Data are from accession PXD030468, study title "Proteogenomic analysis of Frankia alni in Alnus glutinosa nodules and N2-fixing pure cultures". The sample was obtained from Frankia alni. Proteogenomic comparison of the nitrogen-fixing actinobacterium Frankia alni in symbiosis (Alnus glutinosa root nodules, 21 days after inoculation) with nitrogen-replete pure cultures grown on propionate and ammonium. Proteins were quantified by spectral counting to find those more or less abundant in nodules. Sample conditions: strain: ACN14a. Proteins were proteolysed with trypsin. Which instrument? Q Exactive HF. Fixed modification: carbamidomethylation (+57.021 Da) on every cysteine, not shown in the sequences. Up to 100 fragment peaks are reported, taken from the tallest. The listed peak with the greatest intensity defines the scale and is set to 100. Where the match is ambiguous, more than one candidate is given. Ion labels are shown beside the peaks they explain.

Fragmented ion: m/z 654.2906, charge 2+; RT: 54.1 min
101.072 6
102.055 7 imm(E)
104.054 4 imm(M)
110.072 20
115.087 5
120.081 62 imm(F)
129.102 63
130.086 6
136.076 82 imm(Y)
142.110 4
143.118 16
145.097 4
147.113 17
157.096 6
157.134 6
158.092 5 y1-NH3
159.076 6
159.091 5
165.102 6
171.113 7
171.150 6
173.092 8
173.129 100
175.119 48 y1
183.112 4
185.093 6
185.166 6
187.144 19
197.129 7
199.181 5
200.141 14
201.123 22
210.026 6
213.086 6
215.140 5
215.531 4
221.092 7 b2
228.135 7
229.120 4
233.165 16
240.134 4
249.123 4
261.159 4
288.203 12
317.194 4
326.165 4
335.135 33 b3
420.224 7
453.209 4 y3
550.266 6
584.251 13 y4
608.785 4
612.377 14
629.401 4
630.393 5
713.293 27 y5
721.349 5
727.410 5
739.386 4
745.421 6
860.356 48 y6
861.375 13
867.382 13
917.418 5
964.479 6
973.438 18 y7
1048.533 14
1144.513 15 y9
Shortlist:
1. YGNLFEMYDR (99%)
Modifications: none | Chemical formula: C59H82N14O18S | Calculated monoisotopic mass: 1306.5652 Da | Backbone bonds with an ion: 8 of 9 | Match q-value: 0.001 | From protein: succinate dehydrogenase (sdhA, Q0RE27) | Position in protein: 382-391 | Taxon: Frankia alni | Precursor neutral mass: 1306.567 Da